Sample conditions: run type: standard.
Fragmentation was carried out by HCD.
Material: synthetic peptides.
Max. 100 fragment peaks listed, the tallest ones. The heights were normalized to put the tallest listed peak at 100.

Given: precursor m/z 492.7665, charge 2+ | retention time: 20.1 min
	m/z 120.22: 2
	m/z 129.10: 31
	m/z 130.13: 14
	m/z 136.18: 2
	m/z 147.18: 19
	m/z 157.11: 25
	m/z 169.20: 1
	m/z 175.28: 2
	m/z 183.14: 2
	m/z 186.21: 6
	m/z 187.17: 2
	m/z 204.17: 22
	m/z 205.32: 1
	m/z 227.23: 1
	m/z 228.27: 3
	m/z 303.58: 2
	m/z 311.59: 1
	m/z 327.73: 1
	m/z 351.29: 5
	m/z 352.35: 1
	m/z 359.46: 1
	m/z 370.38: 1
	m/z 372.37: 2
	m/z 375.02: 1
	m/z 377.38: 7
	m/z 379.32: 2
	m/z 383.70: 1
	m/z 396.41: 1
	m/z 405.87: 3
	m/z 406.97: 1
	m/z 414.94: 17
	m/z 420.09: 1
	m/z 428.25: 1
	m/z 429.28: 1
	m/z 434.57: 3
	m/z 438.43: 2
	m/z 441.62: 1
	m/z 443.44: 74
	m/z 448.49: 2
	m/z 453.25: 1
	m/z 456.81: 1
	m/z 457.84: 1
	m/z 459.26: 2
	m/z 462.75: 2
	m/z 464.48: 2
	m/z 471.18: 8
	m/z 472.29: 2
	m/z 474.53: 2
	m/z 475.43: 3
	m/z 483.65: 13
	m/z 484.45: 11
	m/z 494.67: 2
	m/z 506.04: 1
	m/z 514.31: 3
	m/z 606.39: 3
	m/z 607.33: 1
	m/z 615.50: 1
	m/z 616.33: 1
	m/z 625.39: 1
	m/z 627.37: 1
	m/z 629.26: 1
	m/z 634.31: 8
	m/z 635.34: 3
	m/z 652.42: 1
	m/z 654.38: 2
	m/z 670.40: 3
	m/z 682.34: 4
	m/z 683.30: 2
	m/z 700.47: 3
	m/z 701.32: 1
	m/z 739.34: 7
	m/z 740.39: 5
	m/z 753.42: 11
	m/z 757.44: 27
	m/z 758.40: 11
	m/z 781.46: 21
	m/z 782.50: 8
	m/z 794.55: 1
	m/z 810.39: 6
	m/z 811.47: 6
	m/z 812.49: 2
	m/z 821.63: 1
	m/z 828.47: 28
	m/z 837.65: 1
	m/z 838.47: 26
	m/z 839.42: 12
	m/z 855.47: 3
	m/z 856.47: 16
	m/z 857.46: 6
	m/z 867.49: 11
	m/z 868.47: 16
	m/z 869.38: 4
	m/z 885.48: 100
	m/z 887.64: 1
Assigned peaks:
- 740.39: y6-NH3
- 453.25: b5-H2O
- 616.33: b6-H2O
- 129.10: a2
Matches:
1. VGASRYFGK [60%]
2. something unlisted [40%]